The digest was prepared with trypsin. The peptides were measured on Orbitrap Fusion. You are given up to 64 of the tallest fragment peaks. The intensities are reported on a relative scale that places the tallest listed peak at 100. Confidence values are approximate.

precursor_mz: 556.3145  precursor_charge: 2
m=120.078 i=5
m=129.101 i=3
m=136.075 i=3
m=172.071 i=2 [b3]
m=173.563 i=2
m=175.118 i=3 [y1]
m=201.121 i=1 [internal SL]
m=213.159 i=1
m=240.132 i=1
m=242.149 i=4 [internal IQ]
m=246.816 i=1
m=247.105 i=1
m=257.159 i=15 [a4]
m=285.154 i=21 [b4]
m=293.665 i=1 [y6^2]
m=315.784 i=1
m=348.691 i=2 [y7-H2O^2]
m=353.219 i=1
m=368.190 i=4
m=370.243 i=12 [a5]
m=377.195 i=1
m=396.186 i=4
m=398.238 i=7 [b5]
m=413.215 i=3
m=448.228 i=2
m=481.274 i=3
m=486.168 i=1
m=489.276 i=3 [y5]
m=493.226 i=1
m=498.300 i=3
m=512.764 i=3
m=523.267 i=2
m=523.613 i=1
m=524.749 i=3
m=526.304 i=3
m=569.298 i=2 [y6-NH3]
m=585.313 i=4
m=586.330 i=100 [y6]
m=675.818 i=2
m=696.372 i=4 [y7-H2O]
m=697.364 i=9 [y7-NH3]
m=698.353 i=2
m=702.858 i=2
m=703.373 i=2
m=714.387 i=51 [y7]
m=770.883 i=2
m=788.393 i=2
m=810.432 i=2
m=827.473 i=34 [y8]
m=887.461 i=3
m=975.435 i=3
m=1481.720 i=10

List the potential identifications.
GGGLIQPGGSLR [0.99]

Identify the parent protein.
Immunoglobulin heavy variable 3-53 (IGHV3-53, P01767), residues 27 to 38 (shared; other genes: 2).

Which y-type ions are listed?
y1, y5, y6, y7 and y8.